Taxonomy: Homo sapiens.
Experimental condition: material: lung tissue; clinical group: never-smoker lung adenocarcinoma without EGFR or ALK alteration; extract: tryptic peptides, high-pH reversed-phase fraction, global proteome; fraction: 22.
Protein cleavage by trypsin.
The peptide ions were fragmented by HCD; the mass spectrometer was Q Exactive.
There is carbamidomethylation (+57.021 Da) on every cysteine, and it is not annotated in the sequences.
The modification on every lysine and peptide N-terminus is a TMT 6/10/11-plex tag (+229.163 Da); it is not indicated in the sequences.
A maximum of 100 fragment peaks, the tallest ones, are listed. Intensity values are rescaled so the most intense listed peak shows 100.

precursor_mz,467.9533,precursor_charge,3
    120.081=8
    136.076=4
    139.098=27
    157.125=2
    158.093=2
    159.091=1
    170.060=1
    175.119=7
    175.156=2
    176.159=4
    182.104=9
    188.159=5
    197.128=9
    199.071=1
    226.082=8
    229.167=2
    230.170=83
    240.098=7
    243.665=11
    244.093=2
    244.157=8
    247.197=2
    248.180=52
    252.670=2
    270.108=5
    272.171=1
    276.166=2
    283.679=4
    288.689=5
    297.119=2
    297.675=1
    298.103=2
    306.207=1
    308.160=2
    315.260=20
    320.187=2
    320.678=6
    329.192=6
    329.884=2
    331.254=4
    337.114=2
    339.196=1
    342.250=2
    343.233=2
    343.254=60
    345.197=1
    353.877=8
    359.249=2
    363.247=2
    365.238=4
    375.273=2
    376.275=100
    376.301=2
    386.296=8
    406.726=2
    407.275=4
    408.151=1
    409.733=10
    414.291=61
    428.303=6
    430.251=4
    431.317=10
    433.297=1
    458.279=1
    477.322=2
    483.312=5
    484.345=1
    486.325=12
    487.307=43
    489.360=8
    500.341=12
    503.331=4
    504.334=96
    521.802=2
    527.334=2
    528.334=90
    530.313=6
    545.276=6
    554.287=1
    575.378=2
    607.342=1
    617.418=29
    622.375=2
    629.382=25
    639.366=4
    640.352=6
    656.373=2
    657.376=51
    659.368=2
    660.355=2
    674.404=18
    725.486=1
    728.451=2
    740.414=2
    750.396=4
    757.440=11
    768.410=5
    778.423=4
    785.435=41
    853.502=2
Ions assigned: 376.275 y1 +K | 504.334 y2 +Q | 252.670 y2++ | 617.418 y3 +I | 343.254 b1 +L | 414.291 b2 +A | 528.334 b3 +N | 657.376 b4 +E | 785.435 b5 +Q | 359.249 y1-NH3 | 486.325 y2-H2O | 487.307 y2-NH3 | 244.157 y2-NH3++ | 728.451 y4-NH3 | 639.366 b4-H2O | 640.352 b4-NH3 | 768.410 b5-NH3 | 315.260 a1 | 386.296 a2 | 500.341 a3 | 629.382 a4 | 757.440 a5 | 226.082 int(NE-H2O) | 244.093 int(NE) | 230.170 intact tag
Putative IDs:
* LANEQIQK | almost certain
Molecular formula: C56[13C]8H110N14[15N]2O18 | Calculated monoisotopic mass: 1400.8393 Da | Precursor error: -0.9 ppm | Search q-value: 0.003 | Protein: Anthrax toxin receptor 2 (ANTXR2, P58335) | Taxon: Homo sapiens